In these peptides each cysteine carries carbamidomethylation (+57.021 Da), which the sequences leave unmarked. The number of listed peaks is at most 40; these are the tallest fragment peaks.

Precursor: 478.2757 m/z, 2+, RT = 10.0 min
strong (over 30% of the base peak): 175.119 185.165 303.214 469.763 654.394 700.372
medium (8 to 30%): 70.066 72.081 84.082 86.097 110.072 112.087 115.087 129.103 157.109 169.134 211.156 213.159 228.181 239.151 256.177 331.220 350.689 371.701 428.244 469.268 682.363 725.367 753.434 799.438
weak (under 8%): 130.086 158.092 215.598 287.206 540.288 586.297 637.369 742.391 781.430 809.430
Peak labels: 175.119 y1 +R, 700.372 y7, 350.689 y7²⁺, 799.438 y8 +V, 256.177 b2 +RV, 682.363 b7, 781.430 b8 +V, 157.109 y1-H2O, 158.092 y1-NH3, 586.297 y6-NH3, 239.151 b2-NH3, 228.181 a2, 753.434 a8, 469.268 parent-H2O²⁺, 469.763 parent-NH3²⁺, 70.066 imm P, 72.081 imm V, 112.087 imm R-NH3
Proposed peptides:
#1 RVPGASNVR - confident
Modifications: none
Elemental formula: C39H70N16O12
Theoretical neutral mass: 954.5359 Da
Error: +1.0 ppm
Explained intensity: 51%
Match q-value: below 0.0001
Species: Frankia alni
Measured neutral mass: 954.537 Da
Order taken from the database: P3-N7

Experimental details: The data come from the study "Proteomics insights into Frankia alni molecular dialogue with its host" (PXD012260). The specimen is from Frankia alni ACN14a. Recorded for this sample: strain: ACN14a. Cleaved with trypsin. Instrument = Q Exactive.